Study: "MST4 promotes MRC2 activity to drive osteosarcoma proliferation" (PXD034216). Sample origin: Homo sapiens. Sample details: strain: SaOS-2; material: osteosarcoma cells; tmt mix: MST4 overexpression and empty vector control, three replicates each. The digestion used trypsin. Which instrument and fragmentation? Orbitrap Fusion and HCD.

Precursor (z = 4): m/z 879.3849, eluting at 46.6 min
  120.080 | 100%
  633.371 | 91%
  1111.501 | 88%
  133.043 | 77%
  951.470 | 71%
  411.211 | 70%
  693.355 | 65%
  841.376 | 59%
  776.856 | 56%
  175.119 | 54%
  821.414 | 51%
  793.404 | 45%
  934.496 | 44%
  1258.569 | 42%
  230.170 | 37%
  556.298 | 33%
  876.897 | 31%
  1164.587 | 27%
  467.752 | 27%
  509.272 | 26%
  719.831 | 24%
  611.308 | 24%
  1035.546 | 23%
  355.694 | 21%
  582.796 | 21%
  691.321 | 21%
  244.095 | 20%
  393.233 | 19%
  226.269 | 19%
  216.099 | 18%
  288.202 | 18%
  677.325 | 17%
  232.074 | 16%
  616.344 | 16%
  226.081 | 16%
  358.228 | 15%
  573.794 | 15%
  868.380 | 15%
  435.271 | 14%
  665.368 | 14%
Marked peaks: 175.119 is y1; 288.202 is y2; 435.271 is y3; 633.371 is y5; 793.404 is y6; 951.470 is y8; 1111.501 is y9; 1258.569 is y10; 393.233 is b1; 556.298 is b2; 693.355 is b3; 821.414 is b4; 411.211 is b4 2+; 934.496 is b5; 467.752 is b5 2+; 1035.546 is b6; 1164.587 is b7; 582.796 is b7 2+; 611.308 is b8 2+; 691.321 is b9 2+; 719.831 is b10 2+; 776.856 is b11 2+; 841.376 is b12 2+; 876.897 is b13 2+; 616.344 is y5-NH3; 509.272 is b6-H2O 2+; 573.794 is b7-H2O 2+; 868.380 is b13-NH3 2+; 216.099 is internal TN; 226.081 is internal NE-H2O; 232.074 is internal AC[Carbamidomethyl]; 244.095 is internal NE; 120.080 is F immonium; 133.043 is C(cam) immonium; 230.170 is cleaved tag
Possible sequences:
#1 [TMT6plex]-YYHQLTEGC[Carbamidomethyl]GNEAC[Carbamidomethyl]TNEFC[Carbamidomethyl]ASC[Carbamidomethyl]PTFLR (prob. 0.99)
Modifications: a TMT 6/10/11-plex tag on the N-terminus, carbamidomethylation on C9, carbamidomethylation on C14, carbamidomethylation on C19 and carbamidomethylation on C22; Calculated mass: 3513.5049 Da; Explained intensity: 94%; Bonds covered: 21 of 26; From protein: Ubiquitin-protein ligase E3A (UBE3A, Q05086); Neutral mass: 3513.510 Da; Order taken from the database: C14-E17, A20-S21, P23-T24